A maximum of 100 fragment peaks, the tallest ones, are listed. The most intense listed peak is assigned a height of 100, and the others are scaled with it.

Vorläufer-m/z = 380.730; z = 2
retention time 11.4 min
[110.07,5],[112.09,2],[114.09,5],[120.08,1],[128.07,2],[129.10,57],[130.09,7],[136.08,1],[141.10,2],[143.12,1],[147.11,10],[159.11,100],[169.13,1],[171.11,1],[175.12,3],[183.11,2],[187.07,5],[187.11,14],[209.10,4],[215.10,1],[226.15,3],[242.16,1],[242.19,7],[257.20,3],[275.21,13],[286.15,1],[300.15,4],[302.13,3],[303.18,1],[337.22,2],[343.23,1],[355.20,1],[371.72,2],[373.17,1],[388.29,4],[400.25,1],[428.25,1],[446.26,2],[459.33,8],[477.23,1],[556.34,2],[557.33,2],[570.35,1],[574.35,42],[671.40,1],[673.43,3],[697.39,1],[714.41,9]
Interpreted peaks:
m/z 147.11: y1
m/z 275.21: y2
m/z 388.29: y3
m/z 459.33: y4
m/z 574.35: y5
m/z 673.43: y6
m/z 337.22: y6^2
m/z 187.11: b2
m/z 302.13: b3
m/z 373.17: b4
m/z 129.10: y1-H2O
m/z 130.09: y1-NH3
m/z 257.20: y2-H2O
m/z 556.34: y5-H2O
m/z 557.33: y5-NH3
m/z 159.11: a2
m/z 371.72: precursor-H2O^2
m/z 187.07: int DA
m/z 215.10: int VD
m/z 242.19: int LK
m/z 300.15: int DAL
m/z 428.25: int DALK
Match: SVDALKK (confidence 0.99)
PTMs: none | Cleavages seen: 6 of 6 | From protein: Pre-mRNA-processing factor 6 (PRPF6, O94906) | Protein's organism: Homo sapiens | Precursor neutral mass: 759.445 Da | Order not fixed by the main ion series: none

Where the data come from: The sample was sourced from Homo sapiens. Sample details: strain: A549; material: cell lysate immunoprecipitate; genotype: FGFR3 overexpression; extract: anti-FLAG immunoprecipitation. Digestion was done with trypsin. These are HCD spectra acquired on Orbitrap Exploris 480.